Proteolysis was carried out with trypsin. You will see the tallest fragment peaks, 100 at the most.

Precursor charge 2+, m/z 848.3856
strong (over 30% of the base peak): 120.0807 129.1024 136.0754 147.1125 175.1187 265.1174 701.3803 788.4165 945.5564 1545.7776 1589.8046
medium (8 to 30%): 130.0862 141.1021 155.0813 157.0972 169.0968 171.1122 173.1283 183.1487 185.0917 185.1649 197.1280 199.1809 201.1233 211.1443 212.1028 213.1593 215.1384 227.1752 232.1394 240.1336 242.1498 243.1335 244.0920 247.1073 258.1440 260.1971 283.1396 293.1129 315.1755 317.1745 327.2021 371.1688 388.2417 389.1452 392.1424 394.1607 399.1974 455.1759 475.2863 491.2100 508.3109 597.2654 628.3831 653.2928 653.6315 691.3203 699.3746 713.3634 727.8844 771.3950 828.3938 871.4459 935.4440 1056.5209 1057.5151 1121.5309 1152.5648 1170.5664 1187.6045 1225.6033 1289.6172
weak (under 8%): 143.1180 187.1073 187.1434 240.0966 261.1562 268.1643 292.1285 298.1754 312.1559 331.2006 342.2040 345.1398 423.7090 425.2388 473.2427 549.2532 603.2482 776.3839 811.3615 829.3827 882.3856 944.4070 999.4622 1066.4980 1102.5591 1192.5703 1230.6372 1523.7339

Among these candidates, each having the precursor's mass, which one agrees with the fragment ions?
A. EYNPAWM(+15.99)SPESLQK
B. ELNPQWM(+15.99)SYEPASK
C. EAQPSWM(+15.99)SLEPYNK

Option A, EYNPAWM(+15.99)SPESLQK. The b and y ions that match come to 9 for A, 2 for B and 2 for C.

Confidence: firm, 99%
Fragment ions: 129.1024 [y1-H2O] | 130.0862 [y1-NH3] | 136.0754 [imm. Y] | 147.1125 [y1] | 258.1440 [y2-NH3] | 265.1174 [a2] | 283.1396 [internal-NPA] | 293.1129 [b2] | 389.1452 [b3-H2O] | 475.2863 [y4] | 701.3803 [y6] | 771.3950 [y7-NH3] | 788.4165 [y7] | 871.4459 [y8-CH4SO] | 935.4440 [y8] | 1121.5309 [y9] | 1192.5703 [y10] | 1289.6172 [y11]